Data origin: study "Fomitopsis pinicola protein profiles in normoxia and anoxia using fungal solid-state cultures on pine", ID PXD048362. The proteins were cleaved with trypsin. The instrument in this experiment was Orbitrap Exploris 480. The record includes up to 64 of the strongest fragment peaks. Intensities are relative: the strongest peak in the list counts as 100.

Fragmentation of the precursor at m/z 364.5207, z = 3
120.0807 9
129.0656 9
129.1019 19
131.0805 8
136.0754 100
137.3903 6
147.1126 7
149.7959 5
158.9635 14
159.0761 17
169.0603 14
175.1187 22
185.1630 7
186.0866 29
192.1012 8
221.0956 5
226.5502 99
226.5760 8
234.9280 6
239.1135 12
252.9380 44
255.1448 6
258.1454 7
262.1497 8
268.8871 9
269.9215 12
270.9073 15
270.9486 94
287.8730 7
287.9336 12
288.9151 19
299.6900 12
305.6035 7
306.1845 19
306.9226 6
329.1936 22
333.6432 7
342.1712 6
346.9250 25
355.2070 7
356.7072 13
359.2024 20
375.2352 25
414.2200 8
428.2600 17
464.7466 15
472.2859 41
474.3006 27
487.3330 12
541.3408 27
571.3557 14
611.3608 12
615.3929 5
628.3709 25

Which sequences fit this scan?
YTDTHVLSR
Estimated probability: 0.99

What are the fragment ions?
Imm-Y (136.0754) | y4 (474.3006) | y3 (375.2352) | y1 (175.1187) | y5^2 (306.1845) | y8^2 (464.7466) | y6^2 (356.7072) | y5 (611.3608) | y2 (262.1497) | y7^2 (414.2200)
Another precursor seems to contribute: TGVISPR [z=2] - b2 (159.0761) | b3 (258.1454) | y3 (359.2024) | y4 (472.2859) | y5 (571.3557)